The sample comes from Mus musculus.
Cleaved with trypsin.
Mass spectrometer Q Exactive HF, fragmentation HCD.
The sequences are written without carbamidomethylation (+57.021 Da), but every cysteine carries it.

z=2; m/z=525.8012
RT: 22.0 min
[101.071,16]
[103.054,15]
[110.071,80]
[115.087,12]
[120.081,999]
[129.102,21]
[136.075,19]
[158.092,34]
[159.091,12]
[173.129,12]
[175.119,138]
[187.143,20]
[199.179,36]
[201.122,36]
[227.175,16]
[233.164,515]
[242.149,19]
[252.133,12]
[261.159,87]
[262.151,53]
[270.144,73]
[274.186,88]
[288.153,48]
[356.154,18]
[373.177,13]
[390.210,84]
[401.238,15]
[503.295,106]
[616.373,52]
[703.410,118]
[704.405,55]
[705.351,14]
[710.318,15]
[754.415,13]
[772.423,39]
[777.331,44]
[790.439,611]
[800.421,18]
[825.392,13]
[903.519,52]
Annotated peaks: 120.081 = F immonium | 790.439 = y7 | 233.164 = a2 | 175.119 = y1 | 703.410 = y6 | 503.295 = y4 | 261.159 = b2 | 390.210 = y3 | 270.144 = internal LSS-H2O | 262.151 = y2 | 616.373 = y5 | 903.519 = y8 | 288.153 = internal LSS | 772.423 = b7-NH3 | 199.179 = internal LL-CO | 201.122 = internal LS | 158.092 = y1-NH3 | 242.149 = internal LQ | 101.071 = Q immonium | 227.175 = internal LL | 401.238 = internal LSSL | 373.177 = y3-NH3 | 173.129 = internal LS-CO
Best candidate: FLSSLLQSR
Confidence in the match: 0.99
Calculated mass: 1049.5869 Da; Error: +0.9 ppm; Organism: Mus musculus; Precursor neutral mass: 1049.588 Da; Specificity: one end was not made by the enzyme